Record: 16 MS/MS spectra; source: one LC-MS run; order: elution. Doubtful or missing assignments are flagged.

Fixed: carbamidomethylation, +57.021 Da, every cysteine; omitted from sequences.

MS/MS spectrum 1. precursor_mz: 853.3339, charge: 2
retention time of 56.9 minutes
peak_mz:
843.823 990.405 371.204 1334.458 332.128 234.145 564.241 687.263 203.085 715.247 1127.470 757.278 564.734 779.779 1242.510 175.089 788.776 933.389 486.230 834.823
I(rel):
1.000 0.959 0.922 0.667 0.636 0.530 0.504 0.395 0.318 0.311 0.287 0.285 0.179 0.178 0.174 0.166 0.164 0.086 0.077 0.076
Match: MAEMDHGGMAGMDHSK via the M+1 peak
Chance of being right: 90%
Not ruled out: none found
Theoretical neutral mass: 1703.6524 Da | Intensity explained: 91% | Backbone bonds with an ion: 10 of 15
Marked peaks: a2+ (175.089) | b2+ (203.085) | y2+ (234.145) | b3+ (332.128) | y3+ (371.204) | y4+ (486.230) | y11++ (564.241) | y13++ (687.263) | b6+ (715.247) | b15++ (779.779) | parent-H2O++ (843.823) | y9+ (933.389) | y10+ (990.405) | y11+ (1127.470) | y12+ (1242.510) | b13+ (1334.458)

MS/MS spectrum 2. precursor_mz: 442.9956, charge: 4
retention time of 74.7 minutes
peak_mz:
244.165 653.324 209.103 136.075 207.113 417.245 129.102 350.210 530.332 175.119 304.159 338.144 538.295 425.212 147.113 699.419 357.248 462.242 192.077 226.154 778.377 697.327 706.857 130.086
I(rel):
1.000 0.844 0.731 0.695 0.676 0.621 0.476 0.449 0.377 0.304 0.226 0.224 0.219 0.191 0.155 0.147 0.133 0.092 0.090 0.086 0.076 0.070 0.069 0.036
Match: AHEAGDKVKVDYVIPK
Chance of being right: 90%
Not ruled out: none found
Theoretical neutral mass: 1767.9519 Da | Intensity explained: 53% | Backbone bonds with an ion: 6 of 15
Marked peaks: y1-H2O+ (129.102) | y1-NH3+ (130.086) | imm Y (136.075) | y1+ (147.113) | b2+ (209.103) | y2-H2O+ (226.154) | y2+ (244.165) | b3+ (338.144) | y3+ (357.248) | y7++ (417.245) | b13++ (706.857)

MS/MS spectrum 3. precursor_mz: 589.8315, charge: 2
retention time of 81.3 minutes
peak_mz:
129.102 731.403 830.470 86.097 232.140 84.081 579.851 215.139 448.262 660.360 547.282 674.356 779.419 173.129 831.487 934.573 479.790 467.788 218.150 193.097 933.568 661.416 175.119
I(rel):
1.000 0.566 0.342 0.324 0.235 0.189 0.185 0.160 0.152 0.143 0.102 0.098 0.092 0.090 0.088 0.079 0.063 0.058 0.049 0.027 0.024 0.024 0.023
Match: GYKVALVTDGR
Chance of being right: 99%
Not ruled out: none found
Theoretical neutral mass: 1177.6455 Da | Intensity explained: 49% | Backbone bonds with an ion: 7 of 10
Marked peaks: imm K-NH3 (84.081) | imm L/I (86.097) | y1+ (175.119) | a2+ (193.097) | y2+ (232.140) | y9++ (479.790) | y5+ (547.282) | y6+ (660.360) | y7+ (731.403) | y8+ (830.470)

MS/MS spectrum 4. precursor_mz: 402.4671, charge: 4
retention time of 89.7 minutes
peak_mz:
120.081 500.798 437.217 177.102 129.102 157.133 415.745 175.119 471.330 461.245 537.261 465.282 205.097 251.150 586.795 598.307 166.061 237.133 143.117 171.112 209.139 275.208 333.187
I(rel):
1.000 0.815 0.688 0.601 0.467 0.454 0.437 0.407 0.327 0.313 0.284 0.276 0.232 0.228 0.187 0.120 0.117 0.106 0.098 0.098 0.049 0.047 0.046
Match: ALIHVAEQFHQASR
Chance of being right: 99%
Not ruled out: none found
Theoretical neutral mass: 1605.8376 Da | Intensity explained: 55% | Backbone bonds with an ion: 7 of 13
Marked peaks: imm F (120.081) | int VA-CO (143.117) | a2+ (157.133) | int VA (171.112) | y1+ (175.119) | int HV-CO (209.139) | int HV (237.133) | int IH (251.150) | y3+ (333.187) | y7++ (437.217) | y4+ (461.245) | y9++ (537.261) | y10++ (586.795) | y5+ (598.307)

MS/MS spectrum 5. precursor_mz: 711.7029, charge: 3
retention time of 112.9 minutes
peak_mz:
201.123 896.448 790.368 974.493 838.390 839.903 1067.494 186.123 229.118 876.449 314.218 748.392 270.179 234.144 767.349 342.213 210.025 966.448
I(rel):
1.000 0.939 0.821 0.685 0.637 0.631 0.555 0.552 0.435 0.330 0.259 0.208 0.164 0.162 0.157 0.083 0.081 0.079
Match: GKGVLVTMNDEIQSGRDVSK
Chance of being right: 90%
Not ruled out: none found
Theoretical neutral mass: 2132.0896 Da | Intensity explained: 75% | Backbone bonds with an ion: 7 of 19
Marked peaks: b2+ (186.123) | int VT (201.123) | y2+ (234.144) | int GVL (270.179) | a4+ (314.218) | b4+ (342.213) | y7+ (748.392) | y14++ (790.368) | y15++ (839.903) | y8+ (876.449) | y16++ (896.448) | y18++ (974.493)

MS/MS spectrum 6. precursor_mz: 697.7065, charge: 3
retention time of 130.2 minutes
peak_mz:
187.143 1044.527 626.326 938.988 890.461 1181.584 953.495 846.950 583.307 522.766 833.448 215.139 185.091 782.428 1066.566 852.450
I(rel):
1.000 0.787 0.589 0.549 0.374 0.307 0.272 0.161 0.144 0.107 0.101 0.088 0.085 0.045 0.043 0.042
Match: TIPSEGLVIHPTTEQALER
Chance of being right: 90%
Not ruled out: none found
Theoretical neutral mass: 2090.1008 Da | Intensity explained: 90% | Backbone bonds with an ion: 6 of 18
Marked peaks: int PS (185.091) | a2+ (187.143) | b2+ (215.139) | y9++ (522.766) | int PSEGLV (583.307) | y17+++ (626.326) | y14++ (782.428) | y15++ (846.950) | y16++ (890.461) | y17++ (938.988) | y9+ (1044.527) | y10+ (1181.584)

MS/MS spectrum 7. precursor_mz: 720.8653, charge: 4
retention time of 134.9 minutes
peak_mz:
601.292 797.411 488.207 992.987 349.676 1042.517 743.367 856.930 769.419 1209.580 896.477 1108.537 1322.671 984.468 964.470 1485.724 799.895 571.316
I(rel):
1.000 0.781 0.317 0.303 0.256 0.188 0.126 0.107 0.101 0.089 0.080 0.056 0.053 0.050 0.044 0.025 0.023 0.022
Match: RTDDLPVVGSQNLYLTGHDEVHSISK
Chance of being right: 45%
Not ruled out: RTDDLPVVGSQNLYLTGHDEVHSLSK (45%)
Marked peaks under the best match: b6++ (349.676) | b4+ (488.207) | y5+ (571.316) | b5+ (601.292) | y13++ (743.367) | a7+ (769.419) | b7+ (797.411) | y15++ (856.930) | b8+ (896.477) | y17++ (964.470) | y18-NH3++ (984.468) | y18++ (992.987) | y19++ (1042.517) | y10+ (1108.537) | y11+ (1209.580) | y12+ (1322.671) | y13+ (1485.724)

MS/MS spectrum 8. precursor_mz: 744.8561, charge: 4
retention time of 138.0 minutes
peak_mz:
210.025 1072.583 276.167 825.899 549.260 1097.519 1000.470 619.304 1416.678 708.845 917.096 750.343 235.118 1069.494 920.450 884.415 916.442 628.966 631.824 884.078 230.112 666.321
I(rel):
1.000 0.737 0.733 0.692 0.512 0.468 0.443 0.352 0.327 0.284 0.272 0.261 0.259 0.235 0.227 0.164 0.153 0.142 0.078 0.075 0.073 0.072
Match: SAAPPYSPHRFDPHPGDNLGLMVEDTR
Chance of being right: 90%
Not ruled out: none found
Theoretical neutral mass: 2975.3984 Da | Intensity explained: 48% | Backbone bonds with an ion: 8 of 26
Marked peaks: b3+ (230.112) | int PH (235.118) | y2+ (276.167) | y5+ (619.304) | y13++ (708.845) | y6+ (750.343) | y15++ (825.899) | y23+++ (884.078) | y23+++ isotope (884.415) | y24+++ (916.442) | y8+ (920.450) | y13+ (1416.678)

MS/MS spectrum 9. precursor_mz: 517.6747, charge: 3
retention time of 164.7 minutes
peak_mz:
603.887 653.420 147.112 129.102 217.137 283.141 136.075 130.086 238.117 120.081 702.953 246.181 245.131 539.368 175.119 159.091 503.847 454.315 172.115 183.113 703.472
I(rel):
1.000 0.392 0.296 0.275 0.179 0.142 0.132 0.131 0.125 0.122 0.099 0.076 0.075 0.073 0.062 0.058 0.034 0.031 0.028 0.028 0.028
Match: RRVVLGLIVAEVVK
Chance of being right: 90%
Not ruled out: none found
Theoretical neutral mass: 1550.0032 Da | Intensity explained: 71% | Backbone bonds with an ion: 6 of 13
Marked peaks: y1-H2O+ (129.102) | y1-NH3+ (130.086) | y1+ (147.112) | y2+ (246.181) | b8++ (454.315) | b9++ (503.847) | b10++ (539.368) | b11++ (603.887) | b12++ (653.420) | b13++ (702.953)

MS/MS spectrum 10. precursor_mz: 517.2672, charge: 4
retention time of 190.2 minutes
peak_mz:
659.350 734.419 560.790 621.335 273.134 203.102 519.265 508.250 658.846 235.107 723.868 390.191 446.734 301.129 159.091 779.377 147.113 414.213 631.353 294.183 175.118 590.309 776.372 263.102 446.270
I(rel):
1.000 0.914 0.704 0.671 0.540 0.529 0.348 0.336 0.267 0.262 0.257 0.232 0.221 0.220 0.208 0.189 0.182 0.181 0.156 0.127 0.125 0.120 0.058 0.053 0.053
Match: RHEIDQLLDVADAASAWR
Chance of being right: 90%
Not ruled out: none found
Theoretical neutral mass: 2065.0341 Da | Intensity explained: 34% | Backbone bonds with an ion: 7 of 17
Marked peaks: imm W (159.091) | y1+ (175.118) | b3-H2O++ (203.102) | b6++ (390.191) | b7++ (446.734) | y4+ (519.265) | b9++ (560.790) | y5+ (590.309) | y7+ (776.372) | b6+ (779.377)

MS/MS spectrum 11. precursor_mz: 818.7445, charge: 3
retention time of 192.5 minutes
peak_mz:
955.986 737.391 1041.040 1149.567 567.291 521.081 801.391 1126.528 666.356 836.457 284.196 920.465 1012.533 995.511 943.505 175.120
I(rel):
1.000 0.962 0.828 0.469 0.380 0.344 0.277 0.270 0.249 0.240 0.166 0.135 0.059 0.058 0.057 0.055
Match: GVGCGIASLRVDGNDFVAVYAASR
Chance of being right: 90%
Not ruled out: none found
Theoretical neutral mass: 2453.2121 Da | Intensity explained: 79% | Backbone bonds with an ion: 10 of 23
Marked peaks: y1+ (175.120) | y5+ (567.291) | y6+ (666.356) | y7+ (737.391) | y8+ (836.457) | y17++ (920.465) | y18++ (955.986) | y19++ (1012.533) | y20++ (1041.040) | y22++ (1149.567)

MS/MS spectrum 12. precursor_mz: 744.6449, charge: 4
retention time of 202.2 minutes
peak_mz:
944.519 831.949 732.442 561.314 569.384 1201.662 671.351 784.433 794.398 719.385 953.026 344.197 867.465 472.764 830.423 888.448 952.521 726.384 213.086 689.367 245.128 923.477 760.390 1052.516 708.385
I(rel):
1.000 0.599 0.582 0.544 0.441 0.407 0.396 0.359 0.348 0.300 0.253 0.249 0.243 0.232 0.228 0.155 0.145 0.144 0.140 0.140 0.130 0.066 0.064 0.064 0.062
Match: KDAVAWLCQGLAPGAHVSAVPDYPALLR
Chance of being right: 90%
Not ruled out: none found
Theoretical neutral mass: 2974.5487 Da | Intensity explained: 70% | Backbone bonds with an ion: 10 of 27
Marked peaks: int PD (213.086) | y8++ (472.764) | y5+ (569.384) | b6+ (671.351) | y13++ (719.385) | y6+ (732.442) | b7+ (784.433) | y16++ (831.949) | y17++ (867.465) | y8+ (944.519) | y19++ (952.521) | y19++ isotope (953.026) | y11+ (1201.662)
Probably mixed in: VHCIVANPPFGGMEEDGIETNFPAAFR, charge 4, m/z 744.60; its peaks: y5+ (561.314) | y6+ (708.385) | b7+ (794.398) | y8+ (923.477) | y9+ (1052.516)

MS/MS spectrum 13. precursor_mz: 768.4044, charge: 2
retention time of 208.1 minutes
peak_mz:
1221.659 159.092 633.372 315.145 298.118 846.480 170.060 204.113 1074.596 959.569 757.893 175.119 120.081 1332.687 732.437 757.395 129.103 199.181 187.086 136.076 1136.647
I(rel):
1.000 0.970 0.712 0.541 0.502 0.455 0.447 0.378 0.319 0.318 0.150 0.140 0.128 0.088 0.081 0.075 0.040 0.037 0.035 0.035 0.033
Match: WQFDINVPVVYR
Chance of being right: 99%
Not ruled out: none found
Theoretical neutral mass: 1534.7932 Da | Intensity explained: 82% | Backbone bonds with an ion: 7 of 11
Marked peaks: imm F (120.081) | imm Y (136.076) | imm W (159.092) | y1+ (175.119) | b2-NH3+ (298.118) | b2+ (315.145) | y5+ (633.372) | y6+ (732.437) | y7+ (846.480) | y8+ (959.569) | y9+ (1074.596) | y10+ (1221.659) | y11-NH3+ (1332.687)

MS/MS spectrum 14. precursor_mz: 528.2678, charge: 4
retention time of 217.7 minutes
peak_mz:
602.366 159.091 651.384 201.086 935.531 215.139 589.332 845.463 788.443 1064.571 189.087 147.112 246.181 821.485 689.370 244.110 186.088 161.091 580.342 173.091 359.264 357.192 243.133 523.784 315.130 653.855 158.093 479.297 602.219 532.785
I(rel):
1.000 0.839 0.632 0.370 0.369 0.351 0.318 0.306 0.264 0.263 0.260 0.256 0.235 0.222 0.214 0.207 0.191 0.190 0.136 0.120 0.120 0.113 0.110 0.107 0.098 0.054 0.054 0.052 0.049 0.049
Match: NAESMSLAEIENGIATFGKK
Chance of being right: 99%
Not ruled out: none found
Theoretical neutral mass: 2109.0412 Da | Intensity explained: 53% | Backbone bonds with an ion: 12 of 19
Marked peaks: y1+ (147.112) | a2+ (158.093) | int AT (173.091) | b2+ (186.088) | int AE (201.086) | int EI-CO (215.139) | int EI (243.133) | b3+ (315.130) | y4+ (479.297) | y10-H2O++ (523.784) | y10++ (532.785) | y5+ (580.342) | y11++ (589.332) | b6-H2O+ (602.219) | y6+ (651.384) | y12++ (653.855) | y13++ (689.370) | y8+ (821.485) | y9+ (935.531) | y10+ (1064.571)

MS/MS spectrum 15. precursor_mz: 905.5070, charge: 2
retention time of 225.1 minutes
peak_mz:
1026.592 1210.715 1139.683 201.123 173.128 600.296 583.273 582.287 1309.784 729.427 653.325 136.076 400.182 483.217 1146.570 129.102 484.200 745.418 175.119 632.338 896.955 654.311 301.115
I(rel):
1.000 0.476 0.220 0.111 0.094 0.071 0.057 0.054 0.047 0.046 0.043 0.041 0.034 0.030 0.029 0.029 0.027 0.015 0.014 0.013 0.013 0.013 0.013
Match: TVADNVALPLALAGELSR
Chance of being right: 90%
Not ruled out: none found
Theoretical neutral mass: 1808.9996 Da | Intensity explained: 94% | Backbone bonds with an ion: 8 of 17
Marked peaks: a2+ (173.128) | y1+ (175.119) | b2+ (201.123) | int ADN (301.115) | int VADN (400.182) | b5-H2O+ (483.217) | b5-NH3+ (484.200) | b6-H2O+ (582.287) | b6-NH3+ (583.273) | b6+ (600.296) | y6+ (632.338) | b7-H2O+ (653.325) | b7-NH3+ (654.311) | y7+ (745.418) | y10+ (1026.592) | y11+ (1139.683) | y12+ (1210.715) | y13+ (1309.784)

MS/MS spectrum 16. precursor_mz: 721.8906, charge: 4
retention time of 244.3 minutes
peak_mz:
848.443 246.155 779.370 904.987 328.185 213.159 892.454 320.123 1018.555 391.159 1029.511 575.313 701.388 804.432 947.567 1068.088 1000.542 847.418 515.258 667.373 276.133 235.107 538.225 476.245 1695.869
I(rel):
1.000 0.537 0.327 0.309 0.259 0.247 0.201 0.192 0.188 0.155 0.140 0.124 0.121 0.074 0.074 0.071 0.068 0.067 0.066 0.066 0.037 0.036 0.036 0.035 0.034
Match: IVDFGAFVNILPGKDGLVHISMLSDAR
Chance of being right: 90%
Not ruled out: none found
Theoretical neutral mass: 2883.5317 Da | Intensity explained: 84% | Backbone bonds with an ion: 10 of 26
Marked peaks: b2+ (213.159) | y2+ (246.155) | int FGA (276.133) | int DFG (320.123) | b3+ (328.185) | int DFGA (391.159) | y9++ (515.258) | y7+ (779.370) | y16++ (848.443) | y8+ (892.454) | y17++ (904.987) | y19++ (1018.555) | y9+ (1029.511) | y20++ (1068.088) | y16+ (1695.869)

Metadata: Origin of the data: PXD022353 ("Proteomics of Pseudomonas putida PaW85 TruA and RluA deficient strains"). The specimen is from Pseudomonas putida KT2440. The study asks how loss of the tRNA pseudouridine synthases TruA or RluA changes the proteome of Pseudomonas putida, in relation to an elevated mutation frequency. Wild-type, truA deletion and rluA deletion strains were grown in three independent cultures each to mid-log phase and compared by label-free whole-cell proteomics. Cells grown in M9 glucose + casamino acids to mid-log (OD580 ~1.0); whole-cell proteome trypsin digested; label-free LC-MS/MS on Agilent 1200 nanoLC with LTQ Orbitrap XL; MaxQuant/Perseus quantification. Experimental condition: strain: PaW85 (KT2440 isogenic); material: whole cells; genotype: wild type; medium: M9 glucose + casamino acids; time: mid-log phase. Protease: trypsin. The experiment used LTQ Orbitrap XL as its mass spectrometer.